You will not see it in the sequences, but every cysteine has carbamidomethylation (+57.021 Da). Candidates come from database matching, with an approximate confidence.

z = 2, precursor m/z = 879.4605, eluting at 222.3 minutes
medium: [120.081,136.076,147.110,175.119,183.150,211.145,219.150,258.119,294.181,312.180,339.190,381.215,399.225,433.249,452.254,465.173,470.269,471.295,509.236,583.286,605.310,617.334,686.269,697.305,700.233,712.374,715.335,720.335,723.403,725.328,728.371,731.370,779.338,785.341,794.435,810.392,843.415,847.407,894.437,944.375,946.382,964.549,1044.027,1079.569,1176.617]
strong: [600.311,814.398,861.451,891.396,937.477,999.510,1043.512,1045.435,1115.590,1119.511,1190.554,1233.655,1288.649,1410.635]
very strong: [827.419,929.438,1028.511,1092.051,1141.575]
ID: SPITAFLVDVDGNNAPK
Reliability: 99%
Modifications: none
Monoisotopic mass: 1756.8996 Da
Mass error: +3.9 ppm
Explained intensity: 36%
Bonds covered: 9 of 16
Protein match: SAG-related sequence SRS36D (TGVEG_292280, V5BF07)
Location: 124-140
Neutral mass: 1756.906 Da
Stretches of unproven order: S1-T4, G12-P16
Ions assigned: y1 147.110, y6 600.311, y7 715.335, y8 814.398, y9 929.438, y10 1028.511, y11 1141.575, y12 1288.649, b4 399.225, b5 470.269, b6 617.334, y6-NH3 583.286, y16-NH3^2 827.419, b4-H2O 381.215, b5-H2O 452.254, imm F 120.081

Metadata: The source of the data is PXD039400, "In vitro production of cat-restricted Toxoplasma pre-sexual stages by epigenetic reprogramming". Species in the dataset: Homo sapiens and Toxoplasma gondii RH. Sample details: strain: RH AP2XII-1 mAID / AP2XI-2 mAID; material: infected human foreskin fibroblast cells; genotype: AP2XII-1 and AP2XI-2 conditional double knockdown (auxin-inducible degron); treatment: indole-3-acetic acid (AP2 depletion); time: 48 h; medium: DMEM with 10% fetal bovine serum. The peptides come from proteins digested with trypsin. Spectra were acquired on Q Exactive HF.